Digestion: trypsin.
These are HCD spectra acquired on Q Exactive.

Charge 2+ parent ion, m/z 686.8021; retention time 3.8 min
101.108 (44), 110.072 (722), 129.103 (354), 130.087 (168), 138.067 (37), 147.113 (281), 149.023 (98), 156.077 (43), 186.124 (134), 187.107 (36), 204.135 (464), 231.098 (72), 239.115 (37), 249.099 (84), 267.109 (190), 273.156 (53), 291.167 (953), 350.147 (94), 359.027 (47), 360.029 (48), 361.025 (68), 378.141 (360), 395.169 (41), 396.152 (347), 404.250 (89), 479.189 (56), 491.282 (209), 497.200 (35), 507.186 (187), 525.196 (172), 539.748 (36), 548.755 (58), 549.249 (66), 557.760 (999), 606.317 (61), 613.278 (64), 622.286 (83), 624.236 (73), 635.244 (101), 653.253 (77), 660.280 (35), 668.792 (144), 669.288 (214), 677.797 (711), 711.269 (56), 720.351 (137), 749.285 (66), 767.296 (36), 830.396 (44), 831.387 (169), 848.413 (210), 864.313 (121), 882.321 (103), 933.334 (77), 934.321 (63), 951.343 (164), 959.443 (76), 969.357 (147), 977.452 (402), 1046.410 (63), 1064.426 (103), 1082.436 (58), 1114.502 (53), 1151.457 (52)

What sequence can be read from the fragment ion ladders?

From precursor m/z 686.8021 and charge 2+, the neutral mass comes to 1371.590 Da.

With water plus a proton (19.018) as the starting point, the y ladder from the C-terminus reads:
y1 147.113: +128.095 = K
y2 204.135: +57.022 = G
y3 291.167: +87.032 = S
y4 404.250: +113.083 = L/I
y5 491.282: +87.032 = S
y6 606.317: +115.035 = D
y7 720.351: +114.034 = N
y8 848.413: +128.062 = Q
y9 977.452: +129.039 = E
y10 1114.502: +137.050 = H
Taking the last y ion from MH+ leaves 258.09 = a gap consistent with E + E

b ladder as read from the N-terminus, with a proton (1.007) as the base:
b? 396.152: +395.145 = a gap, left open
b? 525.196: +129.044 = E
b? 653.253: +128.057 = Q
b? 767.296: +114.043 = N
b? 882.321: +115.025 = D
b? 969.357: +87.036 = S
b? 1082.436: +113.079 = L/I
What is left from the last b ion to MH+ less water: 272.15 = a gap, left open

Together the steps give [gap 258.09]HEQNDSLSGK, with each open stretch written as its mass. Any L could be I.

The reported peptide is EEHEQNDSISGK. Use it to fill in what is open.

The gap of 258.09 is EE, calculated 258.085.
The whole peptide comes to 1371.590 Da, against 1371.590 measured.

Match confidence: 0.99
Assigned peaks: 101.11 -> immonium K, 110.07 -> immonium H, 129.10 -> y1-18, 130.09 -> y1-17, 147.11 -> y1, 186.12 -> y2-18, 187.11 -> y2-17, 204.14 -> y2, 231.10 -> a2, 239.12 -> internal EH-28, 249.10 -> internal EH-18, 267.11 -> internal EH, 273.16 -> y3-18, 291.17 -> y3, 378.14 -> b3-18, 395.17 -> internal HEQ, 396.15 -> b3, 404.25 -> y4, 491.28 -> y5, 497.20 -> a4, 507.19 -> b4-18, 525.20 -> b4, 548.76 -> y10-18^2+, 549.25 -> y10-17^2+, 557.76 -> y10^2+, 606.32 -> y6, 613.28 -> y11-18^2+, 622.29 -> y11^2+, 635.24 -> b5-18, 653.25 -> b5, 677.80 -> parent-18^2+, 720.35 -> y7, 749.29 -> b6-18, 767.30 -> b6, 830.40 -> y8-18, 831.39 -> y8-17, 848.41 -> y8, 864.31 -> b7-18, 882.32 -> b7, 951.34 -> b8-18, 959.44 -> y9-18, 969.36 -> b8, 977.45 -> y9, 1064.43 -> b9-18, 1082.44 -> b9, 1114.50 -> y10, 1151.46 -> b10-18